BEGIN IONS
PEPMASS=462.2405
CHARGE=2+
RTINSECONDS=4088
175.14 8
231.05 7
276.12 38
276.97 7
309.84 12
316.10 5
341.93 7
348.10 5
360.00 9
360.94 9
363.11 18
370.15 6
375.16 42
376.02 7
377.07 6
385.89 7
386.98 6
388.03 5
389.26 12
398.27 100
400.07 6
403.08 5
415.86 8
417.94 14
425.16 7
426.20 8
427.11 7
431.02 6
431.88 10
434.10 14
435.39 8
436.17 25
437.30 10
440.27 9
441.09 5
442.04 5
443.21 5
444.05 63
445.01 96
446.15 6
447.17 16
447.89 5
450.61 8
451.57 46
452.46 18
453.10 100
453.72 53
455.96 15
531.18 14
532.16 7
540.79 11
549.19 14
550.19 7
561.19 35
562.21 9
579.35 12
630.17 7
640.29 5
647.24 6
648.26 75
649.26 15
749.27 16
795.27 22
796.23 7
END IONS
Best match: GAFSWVTR
Confidence: 99%
PTMs: none; Molecular formula: C43H62N12O11; Theoretical neutral mass: 922.4661 Da; Mass error: +0.4 ppm; Bond coverage: 5 of 7; Protein: 2,4-dienoyl-CoA reductase [(2E)-enoyl-CoA-producing] (fadH, P42593); Protein positions: 267-274; Observed mass: 922.466 Da
Ion assignments:
175.14: y1
375.16: y3
561.19: y4
648.26: y5
795.27: y6
398.27: y6^2+
363.11: b4
549.19: b5
749.27: b7
389.26: y6-H2O^2+
531.18: b5-H2O
276.12: y2 or b3
453.10: p-H2O^2+
376.02: y3 M+1
562.21: y4 M+1
649.26: y5 M+1
796.23: y6 M+1

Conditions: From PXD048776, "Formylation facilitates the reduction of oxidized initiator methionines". Taxon: Escherichia coli. Conditions of this sample: method: C18 nanoLC, Orbitrap Fusion Lumos, positive mode, DDA CID. Proteins were digested with trypsin. Precursors were fragmented using CID. Expect fragment mass errors of up to 0.5 m/z.